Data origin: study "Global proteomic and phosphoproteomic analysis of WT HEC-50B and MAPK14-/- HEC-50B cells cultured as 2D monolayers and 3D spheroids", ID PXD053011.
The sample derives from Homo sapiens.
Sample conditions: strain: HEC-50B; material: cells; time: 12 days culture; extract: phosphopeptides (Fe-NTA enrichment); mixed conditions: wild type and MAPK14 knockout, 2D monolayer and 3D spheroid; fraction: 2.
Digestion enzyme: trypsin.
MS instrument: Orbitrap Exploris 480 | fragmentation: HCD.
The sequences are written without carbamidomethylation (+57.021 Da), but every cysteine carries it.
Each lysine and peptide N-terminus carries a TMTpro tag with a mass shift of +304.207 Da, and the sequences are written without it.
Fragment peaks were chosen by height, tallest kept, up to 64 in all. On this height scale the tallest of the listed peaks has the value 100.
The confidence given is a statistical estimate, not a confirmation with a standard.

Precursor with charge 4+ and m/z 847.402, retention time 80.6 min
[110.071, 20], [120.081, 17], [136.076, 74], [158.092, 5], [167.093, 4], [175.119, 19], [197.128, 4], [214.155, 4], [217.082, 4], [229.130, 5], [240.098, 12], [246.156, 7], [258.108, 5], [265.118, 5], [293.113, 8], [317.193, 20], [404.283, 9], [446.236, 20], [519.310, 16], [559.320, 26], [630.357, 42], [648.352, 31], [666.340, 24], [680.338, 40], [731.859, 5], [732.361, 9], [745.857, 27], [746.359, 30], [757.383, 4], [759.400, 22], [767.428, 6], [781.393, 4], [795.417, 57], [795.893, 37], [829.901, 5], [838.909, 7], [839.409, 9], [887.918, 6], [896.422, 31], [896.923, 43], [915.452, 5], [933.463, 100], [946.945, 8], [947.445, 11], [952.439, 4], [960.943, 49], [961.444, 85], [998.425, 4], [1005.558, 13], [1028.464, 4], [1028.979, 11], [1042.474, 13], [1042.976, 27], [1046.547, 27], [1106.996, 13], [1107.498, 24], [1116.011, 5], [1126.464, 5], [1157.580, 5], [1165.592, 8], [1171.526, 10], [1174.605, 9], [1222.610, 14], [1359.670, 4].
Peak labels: {"y9": 933.463, "b14 2+ isotope": 961.444, "Imm-Y": 136.076, "b4": 795.417, "b14 2+": 960.943, "b13 2+ isotope": 896.923, "y6": 630.357, "b9 2+": 680.338, "b13 2+": 896.422, "b3": 648.352, "b10 2+ isotope": 746.359, "y10": 1046.547, "b15 2+ isotope": 1042.976, "b10 2+": 745.857, "y5": 559.320, "b16 2+ isotope": 1107.498, "y7": 759.400, "y4": 446.236, "Imm-H": 110.071, "y3": 317.193, "y1": 175.119, "Imm-F": 120.081, "b2": 519.310, "b8": 1222.610, "b16 2+": 1106.996, "b15 2+": 1042.474, "b6": 1005.558, "EQ-H2O internal": 240.098, "b1": 404.283, "y11": 1174.605, "b12 2+ isotope": 839.409, "b7": 1165.592, "EY internal": 293.113, "y2": 246.156, "b12 2+": 838.909, "a4": 767.428, "y9-H2O": 915.452, "y11-NH3": 1157.580, "EQ internal": 258.108, "b12-H2O 2+": 829.901, "EY-CO internal": 265.118, "y2-NH3": 229.130, "y1-NH3": 158.092, "SE internal": 217.082, "b9": 1359.670}
Shortlist:
1) VDEFPLCGHMVSDEYEQLSSEALEAAR	0.99
Mods: only the fixed ones
Elemental formula: C139[13C]7H225N35[15N]2O51S2
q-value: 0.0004
Protein: Large ribosomal subunit protein uL16 (RPL10, P27635)
Neutral mass: 3385.579 Da
Order not fixed by the main ion series: P5-L6, V11-S12